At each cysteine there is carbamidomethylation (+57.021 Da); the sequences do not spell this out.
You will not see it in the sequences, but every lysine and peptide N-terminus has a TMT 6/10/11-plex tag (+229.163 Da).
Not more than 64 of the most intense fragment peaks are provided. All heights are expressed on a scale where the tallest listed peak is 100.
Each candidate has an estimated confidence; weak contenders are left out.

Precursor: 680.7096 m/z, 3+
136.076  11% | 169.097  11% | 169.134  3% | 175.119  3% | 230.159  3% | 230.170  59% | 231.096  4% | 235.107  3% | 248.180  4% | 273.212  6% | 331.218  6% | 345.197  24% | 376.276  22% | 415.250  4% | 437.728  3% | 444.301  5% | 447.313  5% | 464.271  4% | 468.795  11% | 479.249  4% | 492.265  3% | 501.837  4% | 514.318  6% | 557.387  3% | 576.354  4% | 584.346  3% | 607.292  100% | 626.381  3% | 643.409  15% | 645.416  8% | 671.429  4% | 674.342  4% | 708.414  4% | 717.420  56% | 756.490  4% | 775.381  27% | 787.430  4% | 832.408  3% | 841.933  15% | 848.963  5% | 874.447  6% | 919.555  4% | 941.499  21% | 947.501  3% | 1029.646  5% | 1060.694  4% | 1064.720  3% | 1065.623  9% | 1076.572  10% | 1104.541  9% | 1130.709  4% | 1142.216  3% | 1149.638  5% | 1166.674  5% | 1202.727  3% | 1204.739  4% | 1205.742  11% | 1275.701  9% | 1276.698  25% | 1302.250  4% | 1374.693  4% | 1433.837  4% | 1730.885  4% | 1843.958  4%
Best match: DFDPAVTEYIQRK, 0.99
Monoisotopic mass: 2039.1093 Da | Matched intensity: 63% | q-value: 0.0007 | Measured neutral mass: 2039.107 Da
Identified fragments: Imm-Y 136.076; internal-PA 169.097; whole tag 230.170; internal-TE 231.096; b1 345.197; y1 376.276; a2 464.271; y5++ 468.795; b2 492.265; b3 607.292; y3-NH3 643.409; y10-H2O++ 708.414; y10++ 717.420; y4-NH3 756.490; b5 775.381; b6 874.447; y5-NH3 919.555; y6 1065.623; b8 1104.541; y7-NH3 1149.638; y7 1166.674; y10 1433.837
Probable second peptide in the scan: TILNLEAK [z=2] - b2 444.301; y2 447.313; b3 557.387; y3 576.354; b4 671.429; y7 1029.646

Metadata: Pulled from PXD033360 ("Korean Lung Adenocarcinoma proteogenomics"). The sample is from Homo sapiens. The sample: material: lung tissue; clinical group: never-smoker lung adenocarcinoma without EGFR or ALK alteration; extract: tryptic peptides, high-pH reversed-phase fraction, global proteome; fraction: 12. Proteins were subjected to digestion with trypsin. Acquisition: HCD on Q Exactive.